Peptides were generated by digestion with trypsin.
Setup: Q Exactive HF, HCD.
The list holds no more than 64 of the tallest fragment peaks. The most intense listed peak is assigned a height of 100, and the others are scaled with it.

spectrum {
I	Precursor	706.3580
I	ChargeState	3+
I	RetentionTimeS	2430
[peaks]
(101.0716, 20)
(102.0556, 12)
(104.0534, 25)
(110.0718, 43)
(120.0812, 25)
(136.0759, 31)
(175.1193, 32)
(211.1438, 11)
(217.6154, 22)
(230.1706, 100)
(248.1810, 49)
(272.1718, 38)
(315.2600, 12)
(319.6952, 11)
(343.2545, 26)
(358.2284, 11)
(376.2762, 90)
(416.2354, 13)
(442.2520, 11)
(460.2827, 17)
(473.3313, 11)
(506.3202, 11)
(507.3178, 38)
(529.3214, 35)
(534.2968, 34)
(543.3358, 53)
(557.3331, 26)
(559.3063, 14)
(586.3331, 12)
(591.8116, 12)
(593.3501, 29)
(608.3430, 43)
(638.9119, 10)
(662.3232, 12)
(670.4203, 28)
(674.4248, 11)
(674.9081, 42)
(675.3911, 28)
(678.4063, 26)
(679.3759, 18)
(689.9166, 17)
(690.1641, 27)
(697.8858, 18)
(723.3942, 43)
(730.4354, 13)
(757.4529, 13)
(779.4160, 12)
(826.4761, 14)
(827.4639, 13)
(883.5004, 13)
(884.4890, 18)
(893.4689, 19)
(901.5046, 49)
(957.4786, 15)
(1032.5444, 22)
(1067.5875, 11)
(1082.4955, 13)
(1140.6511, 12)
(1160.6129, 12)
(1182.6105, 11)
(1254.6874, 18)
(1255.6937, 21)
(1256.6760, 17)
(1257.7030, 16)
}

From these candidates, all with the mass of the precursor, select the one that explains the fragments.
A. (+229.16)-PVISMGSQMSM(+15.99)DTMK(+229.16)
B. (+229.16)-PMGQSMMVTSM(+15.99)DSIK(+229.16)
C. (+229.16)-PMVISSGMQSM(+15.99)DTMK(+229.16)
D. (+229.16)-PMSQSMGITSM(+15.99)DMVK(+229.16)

Selected: C, (+229.16)-PMVISSGMQSM(+15.99)DTMK(+229.16). b and y ions matched to peaks: 6 for A, 1 for B, 9 for C and 1 for D.

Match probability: 99%
Assigned peaks:
| m/z | ion |
|---|---|
| 376.2762 | y1 |
| 507.3178 | y2 |
| 723.3942 | y4 |
| 557.3331 | b3 |
| 670.4203 | b4 |
| 757.4529 | b5 |
| 901.5046 | b7 |
| 1032.5444 | b8 |
| 1160.6129 | b9 |
| 893.4689 | y6-CH4SO |
| 826.4761 | b6-H2O |
| 883.5004 | b7-H2O |
| 101.0716 | Q immonium |
| 104.0534 | M immonium |
| 230.1706 | tag ion |